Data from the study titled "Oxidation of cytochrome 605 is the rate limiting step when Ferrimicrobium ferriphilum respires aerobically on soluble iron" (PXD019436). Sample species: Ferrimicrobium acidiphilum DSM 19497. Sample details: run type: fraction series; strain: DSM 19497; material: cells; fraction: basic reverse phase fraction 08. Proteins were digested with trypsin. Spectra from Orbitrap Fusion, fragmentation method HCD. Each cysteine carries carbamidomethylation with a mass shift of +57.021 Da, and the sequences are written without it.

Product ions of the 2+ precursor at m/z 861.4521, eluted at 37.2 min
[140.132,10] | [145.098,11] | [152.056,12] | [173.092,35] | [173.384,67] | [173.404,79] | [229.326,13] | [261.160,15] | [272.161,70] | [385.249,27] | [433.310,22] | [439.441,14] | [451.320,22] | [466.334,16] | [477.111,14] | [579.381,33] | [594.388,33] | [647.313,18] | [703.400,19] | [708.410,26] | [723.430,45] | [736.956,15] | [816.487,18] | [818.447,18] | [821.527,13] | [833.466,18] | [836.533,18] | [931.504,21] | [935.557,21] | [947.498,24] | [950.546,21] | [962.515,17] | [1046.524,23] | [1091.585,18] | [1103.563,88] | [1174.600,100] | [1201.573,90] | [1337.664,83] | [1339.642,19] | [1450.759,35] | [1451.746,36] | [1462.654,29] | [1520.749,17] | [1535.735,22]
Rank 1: TAVLYAGDDLGDISALK, firm, 99%
Modifications: none; Precursor mass error: +0.8 ppm; Matched intensity: 37%; Bonds covered: 8 of 16; Precursor neutral mass: 1720.890 Da; Order not shown by the fragments: T1-A2, G7-D8, G11-K17
Assigned peaks:
145.098 a2
173.092 b2
272.161 b3
385.249 b4
703.400 y7
816.487 y8
931.504 y9
1103.563 y11
1174.600 y12
1337.664 y13
1450.759 y14